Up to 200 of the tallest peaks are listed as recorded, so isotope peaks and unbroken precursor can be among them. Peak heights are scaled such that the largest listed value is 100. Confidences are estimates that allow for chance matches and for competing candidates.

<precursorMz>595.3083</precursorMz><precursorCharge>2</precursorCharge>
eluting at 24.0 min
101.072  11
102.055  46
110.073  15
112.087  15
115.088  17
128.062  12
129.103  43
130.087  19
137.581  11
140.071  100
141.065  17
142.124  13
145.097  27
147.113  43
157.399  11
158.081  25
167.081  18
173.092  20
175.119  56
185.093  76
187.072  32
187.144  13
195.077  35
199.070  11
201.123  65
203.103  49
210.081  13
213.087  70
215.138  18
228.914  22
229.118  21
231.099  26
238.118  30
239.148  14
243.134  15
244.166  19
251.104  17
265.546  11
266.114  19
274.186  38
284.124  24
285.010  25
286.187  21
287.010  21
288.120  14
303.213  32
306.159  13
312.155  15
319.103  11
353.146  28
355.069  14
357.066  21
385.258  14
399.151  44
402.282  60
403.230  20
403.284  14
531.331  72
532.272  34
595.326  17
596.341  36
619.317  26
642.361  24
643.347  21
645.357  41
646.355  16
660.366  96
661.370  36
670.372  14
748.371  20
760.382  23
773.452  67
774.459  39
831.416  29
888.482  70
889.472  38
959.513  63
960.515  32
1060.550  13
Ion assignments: 147.113 y1+, 303.213 y2+, 402.282 y3+, 531.331 y4+, 660.366 y5+, 773.452 y6+, 888.482 y7+, 959.513 y8+, 1060.550 y9+, 231.099 b2+, 129.103 y1-H2O+, 130.087 y1-NH3+, 286.187 y2-NH3+, 385.258 y3-NH3+, 642.361 y5-H2O+, 643.347 y5-NH3+, 213.087 b2-H2O+, 284.124 b3-H2O+, 399.151 b4-H2O+, 102.055 a1+, 203.103 a2+, 145.097 int TA-CO, 173.092 int TA, 187.072 int AD, 201.123 int DL-CO, 215.138 int LE-CO, 229.118 int DL, 243.134 int LE, 288.120 int TAD, 112.087 immonium R-NH3, 403.284 y3+ isotope, 661.370 y5+ isotope, 774.459 y6+ isotope, 960.515 y8+ isotope
Ranking: {"ETADLEEVRK": "99%"}
Chemical formula: C49H84N14O20; Monoisotopic mass: 1188.5986 Da; Intensity explained: 54%; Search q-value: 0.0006; Protein's organism: Drosophila melanogaster; Residues the ladder does not order: none

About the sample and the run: Taxonomy: Drosophila melanogaster. The sample: extract: affinity pull-down. The digest was prepared with trypsin. Instrument: Q Exactive, HCD.